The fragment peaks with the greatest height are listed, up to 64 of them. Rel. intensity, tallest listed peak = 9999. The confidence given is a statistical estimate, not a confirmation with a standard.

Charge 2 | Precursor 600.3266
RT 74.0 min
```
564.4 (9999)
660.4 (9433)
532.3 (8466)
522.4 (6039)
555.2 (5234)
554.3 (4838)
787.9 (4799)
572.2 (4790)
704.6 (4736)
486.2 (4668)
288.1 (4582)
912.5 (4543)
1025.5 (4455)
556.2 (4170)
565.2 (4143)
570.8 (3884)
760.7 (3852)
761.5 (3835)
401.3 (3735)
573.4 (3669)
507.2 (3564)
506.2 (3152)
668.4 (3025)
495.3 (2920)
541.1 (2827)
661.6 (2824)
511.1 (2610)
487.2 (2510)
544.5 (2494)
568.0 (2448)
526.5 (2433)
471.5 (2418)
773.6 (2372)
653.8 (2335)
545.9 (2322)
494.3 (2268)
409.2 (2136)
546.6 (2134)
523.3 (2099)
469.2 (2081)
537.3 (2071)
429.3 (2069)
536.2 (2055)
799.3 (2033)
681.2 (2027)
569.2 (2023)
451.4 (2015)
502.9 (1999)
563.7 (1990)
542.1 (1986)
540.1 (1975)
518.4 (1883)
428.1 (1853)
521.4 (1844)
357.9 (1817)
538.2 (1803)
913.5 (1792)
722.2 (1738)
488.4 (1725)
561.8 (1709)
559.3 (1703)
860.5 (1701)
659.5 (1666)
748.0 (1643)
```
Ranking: {"(pyro)-QVESLQMLLR": "very strong, 99%"}
Modified residues: cyclisation to pyroglutamate on the N-terminus | Formula: C52H90N14O16S | Monoisotopic mass: 1198.6380 Da | Explained intensity: 27% | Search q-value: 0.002 | From protein: GOLD domain-containing protein (TCDM_04833, V5BK13) | Residues: 163-172 | Observed mass: 1198.639 Da | Stretches of unproven order: Q1-V2
Peaks accounted for:
660.4 y5
532.3 y4
288.1 y2
912.5 b8
1025.5 b9
401.3 y3
668.4 b6
495.3 y8(2+)
661.6 y5 13C
773.6 y6
409.2 b4-H2O
799.3 b7
913.5 b8 13C
860.5 y7

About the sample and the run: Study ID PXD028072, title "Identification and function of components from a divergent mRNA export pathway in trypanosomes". The sample derives from Trypanosoma cruzi Dm28c. Experimental condition: strain: Dm28c; treatment: pull-down bait TcSub2. Digestion was done with trypsin. Spectra were acquired on LTQ Orbitrap XL ETD. Expect fragment mass errors of up to 0.5 m/z.